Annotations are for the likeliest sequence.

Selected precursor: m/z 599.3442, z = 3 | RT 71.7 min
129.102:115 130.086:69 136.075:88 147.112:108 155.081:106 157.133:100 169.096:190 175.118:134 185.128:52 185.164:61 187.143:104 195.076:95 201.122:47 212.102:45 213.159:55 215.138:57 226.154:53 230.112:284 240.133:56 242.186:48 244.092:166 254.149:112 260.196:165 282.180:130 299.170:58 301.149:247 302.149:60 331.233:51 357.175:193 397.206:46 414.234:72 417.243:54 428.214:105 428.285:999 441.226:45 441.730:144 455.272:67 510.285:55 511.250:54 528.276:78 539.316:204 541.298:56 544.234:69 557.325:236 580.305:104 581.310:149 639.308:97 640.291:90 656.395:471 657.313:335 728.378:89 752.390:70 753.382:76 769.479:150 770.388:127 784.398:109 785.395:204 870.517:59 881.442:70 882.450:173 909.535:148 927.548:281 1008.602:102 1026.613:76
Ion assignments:
428.29  y4
656.40  y6
657.31  b6
230.11  b2
927.55  y9
301.15  b3
557.33  y5
539.32  y5-H2O
357.18  int. INE
169.10  int. PA
244.09  int. NE
260.20  y2
769.48  y7
909.54  y9-H2O
282.18  int. PAL
129.10  y1-H2O
147.11  y1
428.21  int. AINE
187.14  int. TL-CO
1008.60  y10-H2O
157.13  int. AI-CO
639.31  b6-H2O
640.29  b6-NH3
528.28  b5
753.38  b7-NH3
1026.61  y10
414.23  b4
752.39  b7-H2O
130.09  y1-NH3
455.27  y9-H2O(2+)
185.16  int. LV-CO
870.52  y8
299.17  int. AIN
215.14  int. TL
213.16  int. LV
511.25  b5-NH3
185.13  int. AI
331.23  y3
242.19  y2-H2O
397.21  b4-NH3
212.10  b2-H2O
Best hit: TQAINELVGTLVEPALK, 0.99
PTMs: none
Chemical formula: C80H138N20O26
Error: +0.9 ppm
Intensity explained: 74%
Cleavages seen: 15 of 16
Organism: Phaeodactylum tricornutum
Precursor neutral mass: 1795.011 Da
Stretches of unproven order: T1-Q2

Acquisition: Sample from Phaeodactylum tricornutum. Sample details: material: cells. The protein sample was treated with trypsin for digestion. The instrument was Q Exactive Plus.